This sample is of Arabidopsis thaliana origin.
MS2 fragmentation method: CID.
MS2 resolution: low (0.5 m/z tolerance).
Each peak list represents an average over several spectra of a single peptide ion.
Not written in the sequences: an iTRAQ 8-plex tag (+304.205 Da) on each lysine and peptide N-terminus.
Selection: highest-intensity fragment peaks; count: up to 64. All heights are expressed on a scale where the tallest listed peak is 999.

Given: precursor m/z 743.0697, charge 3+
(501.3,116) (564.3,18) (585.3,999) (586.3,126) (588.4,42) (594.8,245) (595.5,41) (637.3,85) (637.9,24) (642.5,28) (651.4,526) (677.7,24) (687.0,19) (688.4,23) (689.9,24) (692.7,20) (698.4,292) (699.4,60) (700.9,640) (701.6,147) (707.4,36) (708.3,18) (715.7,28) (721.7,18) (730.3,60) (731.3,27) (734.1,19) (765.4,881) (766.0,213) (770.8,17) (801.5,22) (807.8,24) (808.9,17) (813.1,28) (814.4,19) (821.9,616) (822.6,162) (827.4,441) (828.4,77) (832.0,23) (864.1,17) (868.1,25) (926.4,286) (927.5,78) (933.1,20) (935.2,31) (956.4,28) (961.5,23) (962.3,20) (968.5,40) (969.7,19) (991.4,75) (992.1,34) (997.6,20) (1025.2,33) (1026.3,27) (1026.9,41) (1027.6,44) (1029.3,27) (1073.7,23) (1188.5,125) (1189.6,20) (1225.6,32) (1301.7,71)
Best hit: PVSPEMQDIVELPEIAR
Confidence: firm
PTMs: only the fixed ones | Elemental formula: C91[13C]7H163N24[15N]O31S | Calculated mass: 2226.1873 Da | Intensity explained: 76% | Order taken from the database: P1-V2, P4-E5, M6-D8, P13-R17
Fragment ions:
- y5, 585.3
- b11 2+, 765.4
- b10 2+, 700.9
- b12 2+, 821.9
- b9 2+, 651.4
- y7, 827.4
- y6, 698.4
- y8, 926.4
- b8 2+, 594.8
- y5 isotope, 586.3
- b8, 1188.5
- b2, 501.3
- y7 isotope, 828.4
- b9, 1301.7
- y6 isotope, 699.4
- b3, 588.4
- y12 2+, 707.4
- b8 isotope, 1189.6
- b5, 814.4